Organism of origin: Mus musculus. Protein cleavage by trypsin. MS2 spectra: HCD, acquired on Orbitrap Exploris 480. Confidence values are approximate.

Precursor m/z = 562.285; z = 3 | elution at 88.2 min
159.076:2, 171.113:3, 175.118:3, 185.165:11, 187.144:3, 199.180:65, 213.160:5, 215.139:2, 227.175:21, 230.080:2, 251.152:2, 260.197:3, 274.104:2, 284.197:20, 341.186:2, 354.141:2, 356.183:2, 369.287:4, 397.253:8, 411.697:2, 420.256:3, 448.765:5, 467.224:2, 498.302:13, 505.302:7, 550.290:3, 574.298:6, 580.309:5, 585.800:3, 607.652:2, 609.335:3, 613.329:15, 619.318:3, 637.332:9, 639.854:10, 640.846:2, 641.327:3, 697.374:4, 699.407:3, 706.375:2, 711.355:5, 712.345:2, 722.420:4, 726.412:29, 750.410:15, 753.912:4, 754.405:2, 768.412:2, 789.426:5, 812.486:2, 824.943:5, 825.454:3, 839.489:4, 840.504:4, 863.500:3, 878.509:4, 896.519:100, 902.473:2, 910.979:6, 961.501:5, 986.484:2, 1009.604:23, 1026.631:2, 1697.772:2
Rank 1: EGSLQALFQHGGDVAR
Reliability: fairly confident, 90%
Modified residues: none; Molecular formula: C72H113N23O24; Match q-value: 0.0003; Measured neutral mass: 1683.833 Da; Order taken from the database: E1-S3, L4-Q5, F8-Q9, G11-A15
Marked peaks:
m/z 574.298: y6
m/z 711.355: y7
m/z 697.374: y13-H2O²⁺
m/z 641.327: y12-NH3²⁺
m/z 550.290: y10²⁺
m/z 585.800: y11²⁺
m/z 175.118: y1
m/z 274.104: b3
m/z 356.183: y7²⁺
m/z 986.484: y9
m/z 706.375: y13²⁺
m/z 411.697: y8-NH3²⁺
m/z 159.076: a2
Probably co-isolated: ILGLLDTHLK [z=2] - b2 227.175, y2 260.197, b3 284.197, y4 498.302, y5 613.329, y6 726.412, b8 863.500, y8 896.519, y9 1009.604